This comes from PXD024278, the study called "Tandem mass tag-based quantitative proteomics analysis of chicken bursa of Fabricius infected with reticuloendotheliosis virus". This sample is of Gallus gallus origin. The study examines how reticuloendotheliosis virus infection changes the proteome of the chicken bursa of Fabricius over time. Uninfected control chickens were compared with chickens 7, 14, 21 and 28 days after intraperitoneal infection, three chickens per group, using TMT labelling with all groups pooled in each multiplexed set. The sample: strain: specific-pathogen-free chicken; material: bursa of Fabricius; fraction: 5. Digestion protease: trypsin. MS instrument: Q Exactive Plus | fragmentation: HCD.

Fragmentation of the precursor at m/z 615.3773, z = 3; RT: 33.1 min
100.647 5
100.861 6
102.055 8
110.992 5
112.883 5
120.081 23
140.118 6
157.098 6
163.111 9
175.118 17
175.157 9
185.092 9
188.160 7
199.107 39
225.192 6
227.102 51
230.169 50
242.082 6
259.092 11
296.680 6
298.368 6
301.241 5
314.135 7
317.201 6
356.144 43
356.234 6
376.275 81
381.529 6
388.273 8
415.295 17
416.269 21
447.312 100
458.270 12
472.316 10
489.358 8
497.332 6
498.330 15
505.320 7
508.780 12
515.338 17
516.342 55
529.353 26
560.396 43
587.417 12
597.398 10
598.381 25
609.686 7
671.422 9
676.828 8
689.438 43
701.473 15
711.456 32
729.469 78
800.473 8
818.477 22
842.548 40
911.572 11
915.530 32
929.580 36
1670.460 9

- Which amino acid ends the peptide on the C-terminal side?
  Lysine, K.

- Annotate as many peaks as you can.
  y1 +K[+229.1629] 376.275 | y2 +A 447.312 | y3 +L 560.396 | y4 +E 689.438 | y5 +E 818.477 | y6 +P 915.530 | y6++ 458.270 | b1 +[+229.1629]-S 317.201 | b2 +V 416.269 | b3 +I 529.353 | b5 +SL 729.469 | b6 +L 842.548 | b7 +S 929.580 | y4-H2O 671.422 | y5-H2O 800.473 | b4-H2O 598.381 | b5-H2O 711.456 | b7-H2O 911.572 | a2 388.273 | a5 701.473 | SP-CO internal 157.098 | SP internal 185.092 | PE-CO internal 199.107 | PE internal 227.102 | EE internal 259.092 | SPE internal 314.135 | PEE internal 356.144 | E immonium 102.055 | whole tag 230.169

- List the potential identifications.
  [+229.1629]-SVISLLSPEELAK[+229.1629] (confidence 99%)

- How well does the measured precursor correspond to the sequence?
  The mass error is +1.5 ppm, as the calculated m/z is 615.3763.

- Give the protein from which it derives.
  Pro-interleukin-16 (IL-16, Q70XC4), residues 357 to 369; it is shared, with other genes numbering 1.

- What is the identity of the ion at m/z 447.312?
  m/z 447.312 is due to y2, that is, the last 2 residues (AK), charge 1+.